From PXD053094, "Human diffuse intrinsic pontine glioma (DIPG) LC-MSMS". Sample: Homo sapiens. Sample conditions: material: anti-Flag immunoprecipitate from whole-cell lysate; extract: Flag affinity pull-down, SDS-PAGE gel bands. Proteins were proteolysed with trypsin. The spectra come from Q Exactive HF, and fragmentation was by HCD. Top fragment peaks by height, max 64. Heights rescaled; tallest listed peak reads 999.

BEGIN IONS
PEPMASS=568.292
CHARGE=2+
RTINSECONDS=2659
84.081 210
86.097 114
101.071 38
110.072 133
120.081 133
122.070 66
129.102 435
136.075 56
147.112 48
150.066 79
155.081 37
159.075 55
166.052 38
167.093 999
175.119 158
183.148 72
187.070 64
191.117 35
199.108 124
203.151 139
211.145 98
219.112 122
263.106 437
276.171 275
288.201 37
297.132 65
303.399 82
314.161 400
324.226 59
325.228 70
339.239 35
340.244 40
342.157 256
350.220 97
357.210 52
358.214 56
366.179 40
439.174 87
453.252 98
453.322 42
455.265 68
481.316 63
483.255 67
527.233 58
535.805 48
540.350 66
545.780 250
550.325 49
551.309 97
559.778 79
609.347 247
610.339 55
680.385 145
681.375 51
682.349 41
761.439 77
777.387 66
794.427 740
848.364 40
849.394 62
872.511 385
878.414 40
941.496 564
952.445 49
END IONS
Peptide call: H(+57.02)FNAPSHIR (confidence 75%); alternatively (+57.02)-HFNAPSHIR (confidence 10%)
The site of the modification is ambiguous.
Protein's organism: Homo sapiens; Precursor neutral mass: 1134.569 Da
Interpreted peaks, taking the likeliest candidate: 86.097 [imm L/I], 110.072 [imm H], 120.081 [imm F], 167.093 [a1], 175.119 [y1], 288.201 [y2], 314.161 [a2], 342.157 [b2], 439.174 [b3-NH3], 527.233 [b4], 559.778 [parent-NH3(2+)], 609.347 [y5], 680.385 [y6], 794.427 [y7], 941.496 [y8]